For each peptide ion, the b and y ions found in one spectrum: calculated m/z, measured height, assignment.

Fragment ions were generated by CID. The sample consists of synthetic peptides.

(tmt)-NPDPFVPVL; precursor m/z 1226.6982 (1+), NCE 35
- 344.213,2 (b1)
- 441.266,1 (b2)
- 556.293,74 (b3)
- 653.346,1 (b4)
- 671.413,2 (y6)
- 800.414,24 (b5)
- 883.492,5 (y8)
- 899.482,100 (b6)
- 996.535,2 (b7)
- 1095.604,17 (b8)

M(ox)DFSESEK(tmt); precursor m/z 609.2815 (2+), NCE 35
- 263.070,31 (b2)
- 376.276,54 (y1)
- 404.716,1 (y5(2+))
- 410.138,62 (b3)
- 478.250,6 (y6(2+))
- 497.170,18 (b4)
- 505.318,40 (y2)
- 592.350,100 (y3)
- 626.213,19 (b5)
- 713.245,11 (b6)
- 721.393,45 (y4)
- 808.425,98 (y5)
- 842.287,15 (b7)
- 955.493,27 (y6)
- 1070.520,2 (y7)

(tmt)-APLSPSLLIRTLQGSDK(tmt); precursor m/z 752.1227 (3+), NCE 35
- 301.207,10 (b1)
- 376.276,18 (y1)
- 491.303,2 (y2)
- 511.344,2 (b3)
- 578.335,2 (y3)
- 598.376,5 (b4)
- 623.869,1 (y9(2+))
- 635.356,6 (y4)
- 639.411,5 (b10(2+))
- 680.411,2 (y10(2+))
- 689.935,2 (b11(2+))
- 736.954,4 (y11(2+))
- 763.415,1 (y5)
- 782.461,1 (b6)
- 810.506,3 (b13(2+))
- 828.996,12 (y13(2+))
- 872.512,7 (y14(2+))
- 876.499,3 (y6)
- 882.533,2 (b15(2+))
- 895.545,3 (b7)
- 929.054,3 (y15(2+))
- 940.046,40 (b16(2+))
- 977.547,100 (y7)
- 1008.629,3 (b8)

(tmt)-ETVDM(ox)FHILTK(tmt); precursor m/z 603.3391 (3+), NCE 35
- 359.213,2 (b1)
- 376.276,17 (y1)
- 420.779,10 (y5(2+))
- 477.323,43 (y2)
- 553.263,100 (b7(2+))
- 559.329,3 (b3)
- 567.831,16 (y7(2+))
- 590.407,95 (y3)
- 609.805,17 (b8(2+))
- 666.347,26 (b9(2+))
- 674.356,24 (b4)
- 703.492,43 (y4)
- 716.871,3 (b10(2+))
- 725.402,2 (y10(2+))
- 821.391,9 (b5)
- 840.550,3 (y5)
- 968.460,21 (b6)

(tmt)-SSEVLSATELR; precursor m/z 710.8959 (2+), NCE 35
- 288.203,77 (y2)
- 317.202,10 (b1)
- 404.234,10 (b2)
- 417.246,9 (y3)
- 518.293,6 (y4)
- 533.277,54 (b3)
- 589.330,10 (y5)
- 632.345,48 (b4)
- 676.362,34 (y6)
- 745.429,51 (b5)
- 789.446,31 (y7)
- 832.461,23 (b6)
- 888.515,42 (y8)
- 903.498,18 (b7)
- 1004.546,20 (b8)
- 1017.557,14 (y9)
- 1104.589,31 (y10)
- 1133.589,100 (b9)
- 1246.673,21 (b10)

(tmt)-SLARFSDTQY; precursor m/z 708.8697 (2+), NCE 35
- 317.202,3 (b1)
- 402.750,1 (b5(2+))
- 411.187,1 (y3)
- 430.286,3 (b2)
- 446.266,3 (b6(2+))
- 501.323,4 (b3)
- 503.780,100 (b7(2+))
- 554.303,5 (b8(2+))
- 618.333,26 (b9(2+))
- 657.424,2 (b4)
- 891.525,1 (b6)
- 916.416,2 (y7)
- 987.453,3 (y8)
- 1006.552,5 (b7)
- 1100.537,4 (y9)
- 1107.600,2 (b8)
- 1235.658,1 (b9)

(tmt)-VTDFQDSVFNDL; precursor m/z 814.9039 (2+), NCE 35
- 329.239,3 (b1)
- 361.172,7 (y3)
- 430.286,3 (b2)
- 508.240,41 (y4)
- 545.313,7 (b3)
- 607.309,7 (y5)
- 692.382,20 (b4)
- 694.341,5 (y6)
- 820.440,12 (b5)
- 935.467,12 (b6)
- 937.426,4 (y8)
- 1022.499,13 (b7)
- 1084.495,2 (y9)
- 1121.568,100 (b8)
- 1199.521,1 (y10)
- 1268.636,19 (b9)
- 1300.569,2 (y11)
- 1382.679,2 (b10)

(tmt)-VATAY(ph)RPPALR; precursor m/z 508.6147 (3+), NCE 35
- 175.119,18 (y1)
- 228.650,2 (y4(2+))
- 277.176,12 (y5(2+))
- 288.203,8 (y2)
- 329.239,12 (b1)
- 355.227,3 (y6(2+))
- 359.240,4 (y3)
- 400.276,11 (b2)
- 456.293,18 (y4)
- 486.249,95 (b6(2+))
- 501.323,7 (b3)
- 534.776,8 (b7(2+))
- 553.346,100 (y5)
- 562.784,14 (y9(2+))
- 572.361,23 (b4)
- 583.302,4 (b8(2+))
- 598.303,27 (y10(2+))
- 618.821,39 (b9(2+))
- 675.363,90 (b10(2+))
- 815.390,6 (b5)
- 952.476,3 (y7)
- 1023.514,2 (y8)

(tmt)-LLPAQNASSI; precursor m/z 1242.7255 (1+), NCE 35
- 456.338,89 (b2)
- 491.246,1 (y5)
- 553.391,6 (b3)
- 619.305,3 (y6)
- 624.428,32 (b4)
- 690.342,1 (y7)
- 752.487,58 (b5)
- 787.394,95 (y8)
- 866.530,84 (b6)
- 900.479,54 (y9)
- 937.567,100 (b7)
- 1024.599,83 (b8)
- 1111.631,65 (b9)

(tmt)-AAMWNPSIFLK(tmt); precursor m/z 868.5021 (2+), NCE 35
- 301.207,11 (b1)
- 372.244,23 (b2)
- 376.276,23 (y1)
- 489.360,18 (y2)
- 503.285,38 (b3)
- 636.428,46 (y3)
- 689.364,32 (b4)
- 749.512,8 (y4)
- 803.407,88 (b5)
- 836.544,9 (y5)
- 900.460,4 (b6)
- 933.597,100 (y6)
- 987.492,8 (b7)
- 1047.640,39 (y7)
- 1100.576,13 (b8)
- 1233.719,28 (y8)
- 1247.644,11 (b9)
- 1360.729,12 (b10)
- 1364.760,11 (y9)
- 1435.797,11 (y10)